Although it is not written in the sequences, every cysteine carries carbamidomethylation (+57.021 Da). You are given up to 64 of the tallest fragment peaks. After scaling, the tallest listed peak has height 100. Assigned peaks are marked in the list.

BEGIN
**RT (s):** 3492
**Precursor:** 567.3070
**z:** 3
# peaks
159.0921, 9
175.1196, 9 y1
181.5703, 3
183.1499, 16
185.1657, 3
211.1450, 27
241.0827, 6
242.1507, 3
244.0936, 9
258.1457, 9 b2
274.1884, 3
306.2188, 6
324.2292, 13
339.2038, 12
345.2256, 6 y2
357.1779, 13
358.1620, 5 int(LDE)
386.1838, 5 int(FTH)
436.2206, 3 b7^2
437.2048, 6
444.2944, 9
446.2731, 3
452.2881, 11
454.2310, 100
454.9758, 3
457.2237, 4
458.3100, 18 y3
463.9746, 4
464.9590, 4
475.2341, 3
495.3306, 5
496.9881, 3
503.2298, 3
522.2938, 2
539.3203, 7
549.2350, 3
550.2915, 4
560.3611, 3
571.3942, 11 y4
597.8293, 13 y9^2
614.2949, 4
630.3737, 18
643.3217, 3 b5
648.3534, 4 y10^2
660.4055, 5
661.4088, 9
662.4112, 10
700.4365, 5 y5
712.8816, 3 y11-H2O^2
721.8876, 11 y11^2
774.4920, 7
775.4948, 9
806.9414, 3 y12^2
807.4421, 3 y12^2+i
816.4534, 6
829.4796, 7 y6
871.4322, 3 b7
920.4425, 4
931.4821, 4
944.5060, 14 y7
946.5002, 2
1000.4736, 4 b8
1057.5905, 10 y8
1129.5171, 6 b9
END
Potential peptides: {"SK(+42.01)FTHLDEEILK(+42.01)R": "fairly confident"}
Chemical formula: C76H122N20O24; Calculated mass: 1698.8941 Da; Share of listed intensity explained: 29%; Organism: Saccharomyces cerevisiae; Neutral mass: 1698.899 Da; Order taken from the database: none

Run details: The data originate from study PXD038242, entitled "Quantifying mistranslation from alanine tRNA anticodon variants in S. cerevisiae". This sample is of Saccharomyces cerevisiae origin. Digested with trypsin. Which instrument and fragmentation? Orbitrap Eclipse and HCD.